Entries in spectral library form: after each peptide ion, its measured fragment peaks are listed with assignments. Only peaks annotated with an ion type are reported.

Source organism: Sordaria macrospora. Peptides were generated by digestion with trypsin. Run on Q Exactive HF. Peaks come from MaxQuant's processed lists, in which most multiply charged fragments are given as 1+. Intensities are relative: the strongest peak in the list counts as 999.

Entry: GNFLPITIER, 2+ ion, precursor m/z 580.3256
84.045	30	immonium E-18
86.097	305	immonium L/I
102.056	25	immonium E
120.081	275	immonium F
155.046	26	b2-17
172.072	271	b2
175.119	104	y1
183.149	41	internal LP-28
187.144	194	internal IT-28
211.144	34	internal LP
215.140	60	internal IT
243.134	27	internal IE
291.145	56	a3
319.140	322	b3
518.294	49	y4
631.375	24	y5
728.431	999	y6
841.518	79	y7
988.583	32	y8
Match confidence: secure, 99%

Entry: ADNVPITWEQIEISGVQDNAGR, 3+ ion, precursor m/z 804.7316
183.149	86	internal PI-28
187.072	94	b2
211.145	66	internal PI
230.077	67	internal DN
301.114	599	b3
312.193	96	internal PIT
372.188	343	a4
400.183	308	b4
417.224	169	y4
532.247	182	y5
610.318	77	b6
627.316	99	internal PITWE
660.306	463	y6
755.375	232	internal PITWEQ
759.372	171	y7
816.397	661	y8
897.439	69	b8
903.428	999	y9
1016.513	469	y10
1145.556	492	y11
1154.540	66	b10
1258.648	129	y12
1386.684	116	y13
1515.719	62	y14
2013.000	123	y18
Match confidence: secure, 99%

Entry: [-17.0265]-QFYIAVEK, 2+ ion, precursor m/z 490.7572
72.082	77	immonium V
84.081	59	immonium K-17
86.097	536	immonium L/I
120.081	223	immonium F
129.103	112	y1-18
130.087	63	y1-17
136.076	999	immonium Y
143.118	45	internal AV-28
147.113	167	y1
157.134	81	internal IA-28
171.113	80	internal AV
185.129	99	internal IA
229.118	31	internal VE
231.113	245	a2
258.145	273	y2-18
259.108	44	b2
276.156	343	y2
284.197	30	internal IAV
300.155	28	internal AVE
348.191	43	internal YIA
375.224	190	y3
394.176	58	a3
422.171	106	b3
446.261	852	y4
507.263	54	a4
535.259	45	b4
559.346	263	y5
722.407	96	y6
Match confidence: secure, 99%

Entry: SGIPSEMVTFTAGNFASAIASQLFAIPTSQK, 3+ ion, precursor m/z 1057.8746
258.144	41	b3
287.134	27	internal ASQ
314.134	21	internal PSE
362.203	91	y3
414.199	39	internal PTSQ
445.175	53	internal PSEM
542.292	45	y5-18
543.281	17	y5-17
544.242	70	internal PSEMV
560.304	999	y5
571.270	17	b6
673.390	185	y6
702.312	51	b7
744.431	103	y7
783.362	26	b8-18
801.381	148	b8
891.497	209	y8
902.425	54	b9
1004.563	100	y9
1031.486	50	b10-18
1049.495	65	b10
1219.666	138	y11
1290.697	183	y12
1392.647	16	b14
1403.772	33	y13
1539.714	77	b15
1750.800	36	b18-18
Match confidence: secure, 99%

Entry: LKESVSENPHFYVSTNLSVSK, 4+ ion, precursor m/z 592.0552
234.145	514	y2
242.187	235	b2
333.214	249	y3
371.229	167	b3
420.246	699	y4
533.329	373	y5
647.372	551	y6
765.885	212	b13^2
800.892	163	b14-17^2
1093.562	214	a10
1121.552	322	b10
1240.629	262	a11
1268.628	591	b11
1403.693	201	a12
1431.690	999	b12
Match confidence: secure, 99%